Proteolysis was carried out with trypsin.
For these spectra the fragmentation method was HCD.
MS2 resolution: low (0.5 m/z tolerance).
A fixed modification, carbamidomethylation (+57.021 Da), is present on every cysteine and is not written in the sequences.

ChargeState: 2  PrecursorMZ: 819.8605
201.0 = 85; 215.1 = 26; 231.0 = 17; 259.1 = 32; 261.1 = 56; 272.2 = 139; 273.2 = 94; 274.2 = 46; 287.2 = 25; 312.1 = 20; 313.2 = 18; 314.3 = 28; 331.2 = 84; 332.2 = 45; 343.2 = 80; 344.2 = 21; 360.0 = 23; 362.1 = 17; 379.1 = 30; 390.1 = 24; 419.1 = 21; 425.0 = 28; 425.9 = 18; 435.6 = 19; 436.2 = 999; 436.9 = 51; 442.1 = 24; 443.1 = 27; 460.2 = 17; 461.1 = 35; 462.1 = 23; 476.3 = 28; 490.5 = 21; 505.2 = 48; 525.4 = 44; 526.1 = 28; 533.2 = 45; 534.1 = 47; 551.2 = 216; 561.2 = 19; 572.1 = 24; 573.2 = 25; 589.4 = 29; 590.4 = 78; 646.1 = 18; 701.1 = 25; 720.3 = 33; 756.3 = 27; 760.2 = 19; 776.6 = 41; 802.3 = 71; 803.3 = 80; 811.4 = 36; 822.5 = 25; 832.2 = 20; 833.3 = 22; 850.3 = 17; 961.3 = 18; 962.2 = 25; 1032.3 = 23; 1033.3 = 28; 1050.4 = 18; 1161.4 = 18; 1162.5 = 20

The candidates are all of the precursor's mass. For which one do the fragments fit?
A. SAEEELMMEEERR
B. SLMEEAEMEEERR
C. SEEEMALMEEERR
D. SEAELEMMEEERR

Which one? B, SLMEEAEMEEERR. Count of matched b and y ions: 7 for A, 11 for B, 8 for C and 7 for D.

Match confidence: 0.99
Peak annotations:
mz,ion
201.0,b2
331.2,y2
525.4,y8^2+
776.6,y12^2+
461.1,b4
589.4,y4